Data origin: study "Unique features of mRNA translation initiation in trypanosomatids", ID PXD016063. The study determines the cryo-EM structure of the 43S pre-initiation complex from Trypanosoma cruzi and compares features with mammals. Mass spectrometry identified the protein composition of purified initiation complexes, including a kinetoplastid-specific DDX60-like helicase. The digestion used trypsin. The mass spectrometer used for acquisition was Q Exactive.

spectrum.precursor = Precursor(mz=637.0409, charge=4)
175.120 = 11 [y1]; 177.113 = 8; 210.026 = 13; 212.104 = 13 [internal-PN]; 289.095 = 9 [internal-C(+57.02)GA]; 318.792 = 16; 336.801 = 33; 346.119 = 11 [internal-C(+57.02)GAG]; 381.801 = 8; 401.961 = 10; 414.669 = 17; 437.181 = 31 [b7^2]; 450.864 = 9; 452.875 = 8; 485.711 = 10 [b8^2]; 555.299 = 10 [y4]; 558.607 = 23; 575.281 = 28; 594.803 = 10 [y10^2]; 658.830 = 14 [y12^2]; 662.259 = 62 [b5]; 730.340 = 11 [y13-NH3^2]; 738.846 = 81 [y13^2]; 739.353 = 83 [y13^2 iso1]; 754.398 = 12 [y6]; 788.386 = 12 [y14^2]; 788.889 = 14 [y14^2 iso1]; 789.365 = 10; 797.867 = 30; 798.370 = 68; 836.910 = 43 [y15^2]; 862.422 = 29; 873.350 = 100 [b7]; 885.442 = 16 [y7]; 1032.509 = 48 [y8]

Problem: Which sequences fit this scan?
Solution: TRDEC(+57.02)PNPVC(+57.02)GAGVFMAQHKDR
Estimated probability: 0.99

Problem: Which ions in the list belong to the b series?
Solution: b5, b7 and b8.

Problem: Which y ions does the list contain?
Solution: y1, y4, y6, y7, y8, y10, y12, y13, y14 and y15.

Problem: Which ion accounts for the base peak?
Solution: The ion b7 gives the peak at m/z 873.350; it corresponds to the first 7 residues (TRDECPN), charge 1+.

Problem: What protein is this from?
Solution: Ubiquitin-ribosomal protein eL40 fusion protein (Tc00.1047053510293.40, Q4CXN0, Trypanosoma cruzi), residues 177 to 198; the same sequence is also encoded elsewhere (other genes: 3).